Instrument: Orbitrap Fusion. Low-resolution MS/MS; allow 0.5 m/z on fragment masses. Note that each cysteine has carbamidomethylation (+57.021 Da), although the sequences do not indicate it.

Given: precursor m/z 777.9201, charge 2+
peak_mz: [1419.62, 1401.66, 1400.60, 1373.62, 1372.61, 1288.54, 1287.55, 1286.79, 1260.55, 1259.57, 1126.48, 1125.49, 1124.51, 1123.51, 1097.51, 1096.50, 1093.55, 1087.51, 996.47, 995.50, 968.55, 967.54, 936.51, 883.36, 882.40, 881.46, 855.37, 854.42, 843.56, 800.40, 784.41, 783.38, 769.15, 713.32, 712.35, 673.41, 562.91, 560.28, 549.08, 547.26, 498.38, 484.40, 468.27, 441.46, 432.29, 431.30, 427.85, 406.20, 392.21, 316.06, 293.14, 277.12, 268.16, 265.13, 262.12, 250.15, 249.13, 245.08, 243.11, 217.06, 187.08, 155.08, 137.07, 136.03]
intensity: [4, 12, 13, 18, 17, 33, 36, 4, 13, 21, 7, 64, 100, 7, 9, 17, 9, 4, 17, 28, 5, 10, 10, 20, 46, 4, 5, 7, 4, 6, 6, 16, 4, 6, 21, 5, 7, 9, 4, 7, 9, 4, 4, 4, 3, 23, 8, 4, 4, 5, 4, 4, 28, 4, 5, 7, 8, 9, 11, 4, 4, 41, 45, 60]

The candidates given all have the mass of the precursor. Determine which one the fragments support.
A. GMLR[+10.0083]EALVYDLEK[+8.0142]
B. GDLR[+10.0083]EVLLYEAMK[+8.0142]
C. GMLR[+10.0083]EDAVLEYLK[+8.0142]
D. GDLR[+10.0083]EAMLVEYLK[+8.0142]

C, namely GMLR[+10.0083]EDAVLEYLK[+8.0142].

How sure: very strong, 99%
Marked peaks: 136.03 = immonium Y, 155.08 = y1, 268.16 = y2, 392.21 = b7++, 431.30 = y3, 432.29 = y3 M+1, 468.27 = b4, 498.38 = b9++, 560.28 = y4, 673.41 = y5, 712.35 = b6, 713.32 = b6 M+1, 783.38 = b7, 784.41 = b7 M+1, 843.56 = y7, 854.42 = a8, 882.40 = b8, 883.36 = b8 M+1, 967.54 = a9, 995.50 = b9, 996.47 = b9 M+1, 1087.51 = y9, 1096.50 = a10, 1124.51 = b10, 1125.49 = b10 M+1, 1259.57 = a11, 1287.55 = b11, 1288.54 = b11 M+1, 1400.60 = b12, 1401.66 = b12 M+1